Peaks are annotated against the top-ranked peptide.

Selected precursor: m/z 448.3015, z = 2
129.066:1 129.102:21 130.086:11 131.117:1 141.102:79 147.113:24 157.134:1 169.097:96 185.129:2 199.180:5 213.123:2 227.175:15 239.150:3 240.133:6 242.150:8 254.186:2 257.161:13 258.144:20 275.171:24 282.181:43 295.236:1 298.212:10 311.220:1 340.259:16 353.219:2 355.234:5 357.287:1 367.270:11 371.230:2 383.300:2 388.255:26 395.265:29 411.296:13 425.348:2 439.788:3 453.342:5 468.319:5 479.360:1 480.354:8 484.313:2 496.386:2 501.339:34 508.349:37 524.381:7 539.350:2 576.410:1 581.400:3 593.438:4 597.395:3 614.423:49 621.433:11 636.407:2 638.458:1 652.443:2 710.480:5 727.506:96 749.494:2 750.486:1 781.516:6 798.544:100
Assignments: y_1 +K 147.113, y_2 +Q 275.171, y_3 +L 388.255, y_4 +L 501.339, y_5 +L 614.423, y_6 +L 727.506, y_7 +A 798.544, b_2 +PA 169.097, b_3 +L 282.181, b_4 +L 395.265, b_5 +L 508.349, b_6 +L 621.433, b_7 +Q 749.494, y_1-H2O 129.102, y_1-NH3 130.086, y_2-H2O 257.161, y_2-NH3 258.144, y_3-NH3 371.230, y_4-NH3 484.313, y_5-NH3 597.395, y_6-NH3 710.480, y_7-NH3 781.516, a_2 141.102, a_3 254.186, a_4 367.270, a_5 480.354, a_6 593.438, prec-NH3++ 439.788, int. AL-CO 157.134, int. AL 185.129, int. LL-CO 199.180, int. LL 227.175, int. LQ 242.150, int. ALL 298.212, int. LLL 340.259, int. LLQ 355.234, int. ALLL 411.296, int. LLLL 453.342, int. LLLQ 468.319
Peptide call: PALLLLQK
Match confidence: 99%
Modifications: none
Elemental formula: C43H78N10O10
Monoisotopic mass: 894.5902 Da
Explained intensity: 95%
Backbone bonds with an ion: 7 of 7
Measured neutral mass: 894.588 Da

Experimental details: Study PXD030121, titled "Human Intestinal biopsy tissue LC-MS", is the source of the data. Sample from Homo sapiens. Conditions of this sample: material: colon biopsy tissue; clinical group: severe ulcerative colitis; treatment: none (no infliximab history). Proteins were digested with trypsin. Fragmentation by HCD; spectra measured on Orbitrap Exploris 480.